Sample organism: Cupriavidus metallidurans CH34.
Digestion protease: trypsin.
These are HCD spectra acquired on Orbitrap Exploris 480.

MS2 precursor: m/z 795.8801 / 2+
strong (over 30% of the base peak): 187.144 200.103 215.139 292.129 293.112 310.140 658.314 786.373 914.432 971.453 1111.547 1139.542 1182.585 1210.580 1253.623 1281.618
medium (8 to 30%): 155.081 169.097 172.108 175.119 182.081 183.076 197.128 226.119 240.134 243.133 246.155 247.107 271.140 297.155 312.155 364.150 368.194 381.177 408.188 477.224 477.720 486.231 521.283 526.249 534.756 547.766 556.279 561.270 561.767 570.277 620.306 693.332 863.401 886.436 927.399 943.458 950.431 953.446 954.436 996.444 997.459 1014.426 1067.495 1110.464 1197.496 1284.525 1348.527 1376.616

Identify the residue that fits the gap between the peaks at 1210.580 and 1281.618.
The residue mass of alanine (A) is 71.037, which matches the gap of 71.038.

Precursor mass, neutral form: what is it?
Take the m/z, subtract 1.00728, multiply what remains by 2, and you get 1589.746 Da.

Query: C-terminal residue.
Y, tyrosine.

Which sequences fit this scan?
TIGRDDQQGPAAAQY
Posterior probability: 0.99

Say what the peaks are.
155.081,int. GP
169.097,int. PA
172.108,int. AQ-CO
182.081,y1+
187.144,a2+
197.128,b2-H2O+
200.103,int. AQ
215.139,b2+
226.119,int. GPA
240.134,int. PAA
271.140,int. AAQ
292.129,y2-H2O+
293.112,y2-NH3+
297.155,int. GPAA
310.140,y2+
364.150,y3-NH3+
381.177,y3+
477.224,b9-H2O++
477.720,b9-NH3++
486.231,b9++
526.249,b10-NH3++
534.756,b10++
561.270,b11-H2O++
561.767,b11-NH3++
570.277,b11++
620.306,y6+
658.314,b6+
786.373,b7+
886.436,a8+
914.432,b8+
943.458,a9+
953.446,b9-H2O+
954.436,b9-NH3+
971.453,b9+
1111.547,a11+
1139.542,b11+
1182.585,a12+
1210.580,b12+
1253.623,a13+
1281.618,b13+
1376.616,y13+